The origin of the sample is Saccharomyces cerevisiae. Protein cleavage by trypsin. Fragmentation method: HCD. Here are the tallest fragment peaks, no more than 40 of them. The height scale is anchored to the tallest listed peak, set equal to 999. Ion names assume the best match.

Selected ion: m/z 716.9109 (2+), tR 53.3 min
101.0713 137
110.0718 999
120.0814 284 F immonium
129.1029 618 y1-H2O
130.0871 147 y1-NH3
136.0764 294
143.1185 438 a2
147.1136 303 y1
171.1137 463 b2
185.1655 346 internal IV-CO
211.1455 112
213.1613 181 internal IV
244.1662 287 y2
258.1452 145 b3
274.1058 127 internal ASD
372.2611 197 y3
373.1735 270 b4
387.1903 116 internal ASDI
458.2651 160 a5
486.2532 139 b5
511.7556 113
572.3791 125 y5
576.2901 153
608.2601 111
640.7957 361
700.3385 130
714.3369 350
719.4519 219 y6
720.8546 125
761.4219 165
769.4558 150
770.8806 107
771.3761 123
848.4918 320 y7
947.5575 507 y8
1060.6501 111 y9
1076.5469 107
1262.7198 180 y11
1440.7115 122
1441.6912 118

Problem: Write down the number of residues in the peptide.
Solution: It contains 13 residues.

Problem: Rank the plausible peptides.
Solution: {"VASDIVEFTVKPK": "99%"}

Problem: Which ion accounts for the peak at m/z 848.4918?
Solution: m/z 848.4918 = y7; the last 7 residues (EFTVKPK), charge 1+.